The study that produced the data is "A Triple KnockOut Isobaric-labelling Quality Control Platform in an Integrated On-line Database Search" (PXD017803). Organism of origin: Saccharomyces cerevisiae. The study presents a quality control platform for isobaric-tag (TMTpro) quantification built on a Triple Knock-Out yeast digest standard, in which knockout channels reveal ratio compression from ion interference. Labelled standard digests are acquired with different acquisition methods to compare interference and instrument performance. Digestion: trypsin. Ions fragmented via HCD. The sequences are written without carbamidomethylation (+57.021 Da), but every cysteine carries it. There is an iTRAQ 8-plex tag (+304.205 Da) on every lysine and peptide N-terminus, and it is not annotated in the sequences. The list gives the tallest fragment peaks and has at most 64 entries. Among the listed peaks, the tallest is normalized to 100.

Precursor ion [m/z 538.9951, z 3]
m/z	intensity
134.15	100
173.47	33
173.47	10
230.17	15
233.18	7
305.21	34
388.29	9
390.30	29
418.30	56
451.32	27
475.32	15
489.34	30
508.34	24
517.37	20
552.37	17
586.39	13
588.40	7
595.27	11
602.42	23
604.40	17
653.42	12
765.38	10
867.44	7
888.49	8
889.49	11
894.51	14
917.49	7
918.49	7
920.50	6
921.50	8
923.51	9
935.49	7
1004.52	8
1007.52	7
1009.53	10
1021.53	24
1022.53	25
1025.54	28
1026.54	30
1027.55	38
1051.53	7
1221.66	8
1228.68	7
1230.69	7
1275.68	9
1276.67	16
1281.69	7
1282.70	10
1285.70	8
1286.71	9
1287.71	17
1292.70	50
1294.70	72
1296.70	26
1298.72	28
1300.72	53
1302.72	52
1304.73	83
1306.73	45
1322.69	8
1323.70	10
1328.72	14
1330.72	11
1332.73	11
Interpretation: LVSFNPTTK, probability 0.90
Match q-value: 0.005
Neutral mass: 1613.963 Da
Order not shown by the fragments: F4-P6
Annotation:
305.21: whole tag
390.30: a1+
418.30: b1+
451.32: y1+
517.37: b2+
552.37: y2+
586.39: b3-H2O+
604.40: b3+
653.42: y3+